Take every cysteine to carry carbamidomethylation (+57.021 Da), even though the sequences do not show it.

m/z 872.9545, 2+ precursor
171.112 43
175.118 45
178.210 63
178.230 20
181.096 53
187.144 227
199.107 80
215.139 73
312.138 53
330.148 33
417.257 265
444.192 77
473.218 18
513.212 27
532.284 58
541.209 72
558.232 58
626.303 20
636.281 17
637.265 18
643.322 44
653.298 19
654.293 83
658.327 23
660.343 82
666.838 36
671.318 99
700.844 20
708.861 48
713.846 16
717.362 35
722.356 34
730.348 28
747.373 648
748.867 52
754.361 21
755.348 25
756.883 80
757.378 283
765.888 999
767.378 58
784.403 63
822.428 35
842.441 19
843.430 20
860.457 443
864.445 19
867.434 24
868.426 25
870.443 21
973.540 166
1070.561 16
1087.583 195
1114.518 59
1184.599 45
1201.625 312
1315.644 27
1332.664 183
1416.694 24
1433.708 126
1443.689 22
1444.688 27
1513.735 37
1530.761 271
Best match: TLPTMNNLISQDK[GG]R
Confidence in the match: high
Chemical formula: C72H125N23O25S | Precursor error: +0.4 ppm | Bonds covered: 13 of 13 | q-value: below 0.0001 | Protein's organism: Homo sapiens | Observed mass: 1743.894 Da | Residues whose order the peaks leave open: none
Labelled peaks: int PT-CO 171.11 | y1 175.12 | int PT-H2O 181.10 | a2 187.14 | int PT 199.11 | b2 215.14 | int PTM-H2O 312.14 | int PTM 330.15 | y2 417.26 | int PTMN 444.19 | int MNNL 473.22 | y3 532.28 | int PTMNN 558.23 | b6 658.33 | y4 660.34 | y10++ 666.84 | int PTMNNL 671.32 | y11++ 717.36 | y5-NH3 730.35 | y5 747.37 | b7-H2O 754.36 | y12-H2O++ 756.88 | y12-NH3++ 757.38 | y12++ 765.89 | y13++ 822.43 | y6-H2O 842.44 | y6-NH3 843.43 | y6 860.46 | precursor-NH3++ 864.45 | b8-H2O 867.43 | b8-NH3 868.43 | y7 973.54 | y8-NH3 1070.56 | y8 1087.58 | y9-NH3 1184.60 | y9 1201.63 | y10-NH3 1315.64 | y10 1332.66 | y11-NH3 1416.69 | y11 1433.71 | y12-NH3 1513.74 | y12 1530.76

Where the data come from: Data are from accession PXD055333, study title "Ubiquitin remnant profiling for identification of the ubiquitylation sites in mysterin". Organism(s): Homo sapiens. Experimental condition: strain: HEK293T; material: cells; genotype: mysterin RZ finger mutant (H4509A) overexpression; extract: K-ε-GG ubiquitin remnant peptide enrichment. The protease here was trypsin. Instrument: Orbitrap Fusion Lumos; fragmentation: HCD.